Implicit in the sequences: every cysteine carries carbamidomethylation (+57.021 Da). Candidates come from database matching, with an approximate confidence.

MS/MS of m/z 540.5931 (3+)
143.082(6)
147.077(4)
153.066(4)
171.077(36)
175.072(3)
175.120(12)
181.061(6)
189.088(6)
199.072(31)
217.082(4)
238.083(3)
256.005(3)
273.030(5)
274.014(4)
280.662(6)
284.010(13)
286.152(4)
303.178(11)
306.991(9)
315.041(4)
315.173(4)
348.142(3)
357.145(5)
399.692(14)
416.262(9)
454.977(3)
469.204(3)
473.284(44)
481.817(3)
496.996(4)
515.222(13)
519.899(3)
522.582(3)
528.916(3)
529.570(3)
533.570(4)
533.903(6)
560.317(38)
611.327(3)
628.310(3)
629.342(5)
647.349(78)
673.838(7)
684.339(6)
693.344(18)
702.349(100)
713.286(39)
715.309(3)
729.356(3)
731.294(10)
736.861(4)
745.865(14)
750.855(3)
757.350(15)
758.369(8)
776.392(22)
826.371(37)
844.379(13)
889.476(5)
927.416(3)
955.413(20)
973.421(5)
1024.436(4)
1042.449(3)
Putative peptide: (ac)-SSGGREDLESSGLQR (confidence 99%)
Mods: acetylation on the N-terminus | Calculated monoisotopic mass: 1618.7547 Da | Error: +1.7 ppm | Organism: Homo sapiens
Peak assignments: SS-28 internal at 147.077 | SS internal at 175.072 | y1 at 175.120 | a2 at 189.088 | b2-18 at 199.072 | b2 at 217.082 | y5(2+) at 280.662 | y2-17 at 286.152 | y2 at 303.178 | y6-18(2+) at 315.173 | b7-18(2+) at 357.145 | y3 at 416.262 | y4 at 473.284 | y5 at 560.317 | y6-18 at 629.342 | y6 at 647.349 | y12(2+) at 673.838 | y13-18(2+) at 693.344 | y13(2+) at 702.349 | b7-18 at 713.286 | b7 at 731.294 | y14-18(2+) at 736.861 | y14(2+) at 745.865 | y7 at 776.392 | b8-18 at 826.371 | b8 at 844.379 | y8 at 889.476 | b9-18 at 955.413 | b9 at 973.421 | b10-18 at 1042.449

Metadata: Taxonomy: Homo sapiens. The proteins were cleaved with trypsin. Fragmentation mode: HCD.